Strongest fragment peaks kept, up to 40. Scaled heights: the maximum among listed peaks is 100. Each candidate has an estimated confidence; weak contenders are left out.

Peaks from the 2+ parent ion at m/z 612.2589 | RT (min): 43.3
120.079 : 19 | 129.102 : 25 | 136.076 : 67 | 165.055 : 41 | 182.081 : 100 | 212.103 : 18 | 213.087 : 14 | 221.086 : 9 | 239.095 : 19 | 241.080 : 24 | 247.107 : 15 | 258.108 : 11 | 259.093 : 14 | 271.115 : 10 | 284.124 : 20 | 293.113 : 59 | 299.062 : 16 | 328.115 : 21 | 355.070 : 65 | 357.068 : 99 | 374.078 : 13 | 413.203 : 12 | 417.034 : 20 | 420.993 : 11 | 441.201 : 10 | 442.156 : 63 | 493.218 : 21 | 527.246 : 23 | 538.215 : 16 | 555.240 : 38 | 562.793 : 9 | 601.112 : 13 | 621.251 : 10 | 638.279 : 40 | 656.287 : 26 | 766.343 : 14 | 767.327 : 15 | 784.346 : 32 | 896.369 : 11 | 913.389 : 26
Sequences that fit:
1. NPDDITQEEY (confidence 0.99)
PTMs: none | Molecular formula: C51H74N12O23 | Precursor mass error: +3.5 ppm | Matched intensity: 59% | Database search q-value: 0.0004 | Protein match: Heat shock protein HSP 90-beta (HSP90AB1, P08238) | Location: 292-301 | Neutral mass: 1222.503 Da
Explained peaks: 136.076 imm Y, 182.081 y_1, 212.103 b_2, 213.087 internal-PD, 241.080 internal-EE-18, 258.108 internal-QE, 259.093 internal-EE, 293.113 y_2-18, 328.115 internal-PDD, 441.201 internal-PDDI, 442.156 b_4, 527.246 a_5, 538.215 b_5-17, 555.240 b_5, 638.279 b_6-18, 656.287 b_6, 766.343 b_7-18, 767.327 b_7-17, 784.346 b_7, 896.369 b_8-17, 913.389 b_8

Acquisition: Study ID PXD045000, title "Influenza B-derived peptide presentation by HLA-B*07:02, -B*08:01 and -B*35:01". Derived from Homo sapiens. The sample: strain: C1R.B*35:01; material: B-lymphoblastoid cells; genotype: transfected with HLA-B*35:01; treatment: uninfected; extract: HLA class I peptides immunopurified with W6/32 antibody; fraction: pool 9. Peptides analyzed as is, no protease digest. Acquired on Q Exactive.